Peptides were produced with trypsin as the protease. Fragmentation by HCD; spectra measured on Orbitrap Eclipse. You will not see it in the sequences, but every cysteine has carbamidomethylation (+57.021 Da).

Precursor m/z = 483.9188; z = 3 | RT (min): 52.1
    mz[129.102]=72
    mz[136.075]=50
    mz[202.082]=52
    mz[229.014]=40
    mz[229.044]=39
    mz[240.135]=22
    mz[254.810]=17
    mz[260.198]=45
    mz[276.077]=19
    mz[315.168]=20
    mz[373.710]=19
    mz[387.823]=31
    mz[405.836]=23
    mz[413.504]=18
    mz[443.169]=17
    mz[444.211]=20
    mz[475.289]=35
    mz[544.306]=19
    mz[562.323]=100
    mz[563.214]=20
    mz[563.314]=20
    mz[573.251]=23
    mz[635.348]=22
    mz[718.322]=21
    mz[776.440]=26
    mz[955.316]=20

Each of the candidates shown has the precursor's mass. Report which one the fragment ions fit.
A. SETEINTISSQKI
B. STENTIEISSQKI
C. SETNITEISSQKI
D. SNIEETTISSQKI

D, sequence SNIEETTISSQKI. Counting the matched b and y ions gives 4 for A, 3 for B, 3 for C and 8 for D.

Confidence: 0.99
Fragment assignments: 260.198 = y2; 475.289 = y4; 562.323 = y5; 776.440 = y7; 202.082 = b2; 315.168 = b3; 444.211 = b4; 573.251 = b5; 544.306 = y5-H2O